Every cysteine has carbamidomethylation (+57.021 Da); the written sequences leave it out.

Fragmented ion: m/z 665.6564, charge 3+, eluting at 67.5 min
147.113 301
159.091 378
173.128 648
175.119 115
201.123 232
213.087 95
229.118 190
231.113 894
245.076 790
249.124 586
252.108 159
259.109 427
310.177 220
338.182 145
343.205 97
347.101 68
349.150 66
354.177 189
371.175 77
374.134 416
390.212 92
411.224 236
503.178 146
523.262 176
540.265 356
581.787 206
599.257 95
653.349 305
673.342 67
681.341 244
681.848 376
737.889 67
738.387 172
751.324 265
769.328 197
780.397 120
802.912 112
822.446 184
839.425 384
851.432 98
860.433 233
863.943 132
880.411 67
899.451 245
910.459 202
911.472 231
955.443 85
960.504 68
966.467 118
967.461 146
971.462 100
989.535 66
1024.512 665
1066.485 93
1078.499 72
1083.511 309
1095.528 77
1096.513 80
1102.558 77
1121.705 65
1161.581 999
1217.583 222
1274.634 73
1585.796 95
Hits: {"EFDEISLHNAWIETYK": 0.99}
Molecular formula: C92H131N21O29
Mass error: +2.6 ppm
Share of listed intensity explained: 59%
Measured neutral mass: 1993.947 Da
Fragment annotation:
mz,ion
147.113,y1
159.091,imm(W)
173.128,int. IS-CO
201.123,int. IS
245.076,int. DE
249.124,a2
252.108,int. HN
259.109,b2-H2O
310.177,y2
338.182,int. SLH
374.134,b3-H2O
411.224,y3
503.178,b4-H2O
540.265,y4
653.349,y5
681.341,y11++
681.848,y11++ 13C
737.889,y12++
839.425,y6
910.459,y7
971.462,b8
1024.512,y8
1161.581,y9
1274.634,y10
1585.796,y13-H2O

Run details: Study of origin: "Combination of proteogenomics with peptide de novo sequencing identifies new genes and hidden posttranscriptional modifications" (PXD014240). The sample is from Sordaria macrospora. Sample conditions: strain: R19027 (wild type); genotype: wild type; genome: PRJNA391581; material: mycelium; time: 7 days; medium: BMM liquid medium; method: trypsin digestion, pH 8. Digestion enzyme: trypsin.